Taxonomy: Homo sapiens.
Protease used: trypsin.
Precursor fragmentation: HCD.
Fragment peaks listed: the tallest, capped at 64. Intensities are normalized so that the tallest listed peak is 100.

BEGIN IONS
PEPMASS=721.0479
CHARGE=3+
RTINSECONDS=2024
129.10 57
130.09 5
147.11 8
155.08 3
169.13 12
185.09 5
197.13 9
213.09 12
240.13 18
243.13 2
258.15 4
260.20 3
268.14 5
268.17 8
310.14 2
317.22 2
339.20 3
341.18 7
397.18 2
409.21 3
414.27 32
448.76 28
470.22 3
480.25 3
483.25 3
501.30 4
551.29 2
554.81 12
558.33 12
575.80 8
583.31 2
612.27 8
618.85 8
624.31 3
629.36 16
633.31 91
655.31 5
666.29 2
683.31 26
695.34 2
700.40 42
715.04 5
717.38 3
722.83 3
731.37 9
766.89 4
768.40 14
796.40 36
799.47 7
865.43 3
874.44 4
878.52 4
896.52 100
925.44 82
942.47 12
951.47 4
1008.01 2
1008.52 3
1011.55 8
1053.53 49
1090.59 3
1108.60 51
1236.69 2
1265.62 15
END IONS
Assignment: [-17.0265]-QREGTGALEKPDPVAAGSPGLK (99%)
Modified residues: cyclisation to pyroglutamate on the N-terminus
Error: +2.0 ppm
Cleavages seen: 18 of 21
Observed mass: 2160.122 Da
Order not shown by the fragments: Q1-R2, G4-G6
Fragment matches: y1-H2O 129.10, y1-NH3 130.09, y1 147.11, int(PG) 155.08, int(PV-CO) 169.13, int(SP) 185.09, int(PV) 197.13, int(PD) 213.09, int(EK-H2O) 240.13, int(LE) 243.13, int(EK) 258.15, y2 260.20, b2 268.14, int(PVA) 268.17, int(PDP) 310.14, y3 317.22, int(PVAA) 339.20, int(KPD) 341.18, b3 397.18, int(PDPV) 409.21, y4 414.27, y10^2 448.76, int(EKPD) 470.22, int(PDPVA) 480.25, y5 501.30, int(PDPVAA) 551.29, y12^2 554.81, y6 558.33, b11^2 575.80, b6 612.27, y13^2 618.85, b12-H2O^2 624.31, y7 629.36, b12^2 633.31, a7 655.31, b7-NH3 666.29, b7 683.31, y8 700.40, precursor-H2O^3 715.04, b14^2 731.37, b15^2 766.89, a8 768.40, b8 796.40, y9 799.47, b18-H2O^2 865.43, b18^2 874.44, y10-H2O 878.52, y10 896.52, b9 925.44, b20-H2O^2 942.47, b20^2 951.47, b21^2 1008.01, b21^2+i 1008.52, y11 1011.55, b10 1053.53, y12-H2O 1090.59, y12 1108.60, y13 1236.69, b12 1265.62